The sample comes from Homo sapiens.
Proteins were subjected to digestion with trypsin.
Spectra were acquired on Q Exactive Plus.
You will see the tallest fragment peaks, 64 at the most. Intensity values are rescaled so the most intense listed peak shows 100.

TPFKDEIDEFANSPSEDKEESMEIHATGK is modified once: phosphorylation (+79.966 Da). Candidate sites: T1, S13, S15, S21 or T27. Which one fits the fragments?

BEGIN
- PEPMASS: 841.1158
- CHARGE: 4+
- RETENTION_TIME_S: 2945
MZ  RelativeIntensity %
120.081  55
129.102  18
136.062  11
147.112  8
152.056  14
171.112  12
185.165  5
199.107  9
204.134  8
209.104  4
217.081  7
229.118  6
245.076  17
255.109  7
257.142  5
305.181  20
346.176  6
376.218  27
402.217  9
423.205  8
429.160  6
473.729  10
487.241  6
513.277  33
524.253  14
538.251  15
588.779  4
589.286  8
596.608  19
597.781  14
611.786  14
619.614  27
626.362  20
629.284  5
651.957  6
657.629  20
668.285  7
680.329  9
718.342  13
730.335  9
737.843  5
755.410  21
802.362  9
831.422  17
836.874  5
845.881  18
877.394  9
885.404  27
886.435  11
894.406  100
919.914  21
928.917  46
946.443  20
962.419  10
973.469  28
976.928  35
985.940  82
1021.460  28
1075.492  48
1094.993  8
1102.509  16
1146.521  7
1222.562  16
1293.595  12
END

The ion evidence from y(16)+++ at 596.608, y(15)++ at 845.881 and y(16)++ at 894.406 matches a modified S13 and not a modification on S15. A fit to y(16)+++ at 596.608, y(16)++ at 894.406 and y(9) at 973.469 is obtained with S13 and not with S21. Evidence: b(7) at 831.422, b(8) at 946.443 and b(9) at 1075.492. Fits S13. Does not fit T1. Site assignment: S13 (TPFKDEIDEFANS[Phospho]PSEDKEESMEIHATGK).

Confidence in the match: high
Could also be: TPFKDEIDEFANSPS[Phospho]EDKEESMEIHATGK (very low)
Ions assigned (top candidate): 120.081 is imm. F | 129.102 is y(1)-H2O | 147.112 is y(1) | 171.112 is a(2) | 199.107 is b(2) | 204.134 is y(2) | 209.104 is int. HA | 217.081 is int. SE | 229.118 is int. ID | 245.076 is int. DE | 257.142 is y(5)++ | 305.181 is y(3) | 346.176 is b(3) | 376.218 is y(4) | 429.160 is int. PSED | 473.729 is b(8)++ | 487.241 is y(9)++ | 513.277 is y(5) | 538.251 is b(9)++ | 596.608 is y(16)+++ | 611.786 is b(10)++ | 626.362 is y(6) | 680.329 is y(12)++ | 718.342 is b(6) | 737.843 is y(13)++ | 802.362 is y(14)++ | 831.422 is b(7) | 845.881 is y(15)++ | 885.404 is y(16)-H2O++ | 886.435 is y(8) | 894.406 is y(16)++ | 928.917 is y(17)-H3PO4++ | 946.443 is b(8) | 973.469 is y(9) | 985.940 is y(18)-H3PO4++ | 1021.460 is y(19)-H3PO4++ | 1075.492 is b(9) | 1094.993 is y(20)-H3PO4++ | 1102.509 is y(10) | 1222.562 is b(10) | 1293.595 is b(11)